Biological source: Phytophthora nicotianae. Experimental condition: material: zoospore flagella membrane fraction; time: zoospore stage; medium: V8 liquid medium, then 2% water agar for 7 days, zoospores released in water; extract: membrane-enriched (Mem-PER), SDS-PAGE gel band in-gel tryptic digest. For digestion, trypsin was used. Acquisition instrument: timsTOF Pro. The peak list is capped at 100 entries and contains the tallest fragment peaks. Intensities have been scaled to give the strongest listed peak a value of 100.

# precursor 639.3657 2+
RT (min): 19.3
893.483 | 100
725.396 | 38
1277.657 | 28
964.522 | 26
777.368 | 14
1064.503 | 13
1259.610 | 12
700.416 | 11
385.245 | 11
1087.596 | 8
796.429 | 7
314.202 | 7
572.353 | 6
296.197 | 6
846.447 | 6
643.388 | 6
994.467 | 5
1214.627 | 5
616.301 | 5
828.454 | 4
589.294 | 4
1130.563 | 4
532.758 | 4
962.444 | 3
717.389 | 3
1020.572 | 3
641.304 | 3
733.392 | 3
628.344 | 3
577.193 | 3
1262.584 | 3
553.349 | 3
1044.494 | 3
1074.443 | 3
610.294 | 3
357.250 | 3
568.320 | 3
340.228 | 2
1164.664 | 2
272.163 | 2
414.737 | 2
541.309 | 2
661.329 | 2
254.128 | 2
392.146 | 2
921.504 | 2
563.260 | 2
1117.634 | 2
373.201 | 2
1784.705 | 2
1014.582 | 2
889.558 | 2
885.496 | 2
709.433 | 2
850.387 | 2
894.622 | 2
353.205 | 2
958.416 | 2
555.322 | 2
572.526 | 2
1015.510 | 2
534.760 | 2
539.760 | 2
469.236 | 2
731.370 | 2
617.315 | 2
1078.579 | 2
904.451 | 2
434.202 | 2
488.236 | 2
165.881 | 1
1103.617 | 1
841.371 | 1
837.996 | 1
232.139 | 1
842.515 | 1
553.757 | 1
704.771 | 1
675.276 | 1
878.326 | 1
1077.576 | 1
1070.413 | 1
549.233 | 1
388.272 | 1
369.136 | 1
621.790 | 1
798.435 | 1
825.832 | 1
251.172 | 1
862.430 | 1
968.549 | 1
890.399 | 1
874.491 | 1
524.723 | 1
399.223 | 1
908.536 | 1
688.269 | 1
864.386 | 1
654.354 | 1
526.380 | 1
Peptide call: ISIAPAPSPAPTR
Conf.: very high
Mods: none; Formula: C57H96N16O17; Theoretical neutral mass: 1276.7139 Da; Explained intensity: 42%; Backbone bonds with an ion: 7 of 12; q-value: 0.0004; Measured neutral mass: 1276.717 Da; Order taken from the database: I1-I3, P9-T12
What each peak is: y_9 = 893.48; y_7 = 725.40; y_10 = 964.52; b_4 = 385.25; y_8 = 796.43; b_3-18 = 296.20; y_6 = 628.34; a_4 = 357.25; internal-SIA = 272.16; y_5 = 541.31; b_12 = 1103.62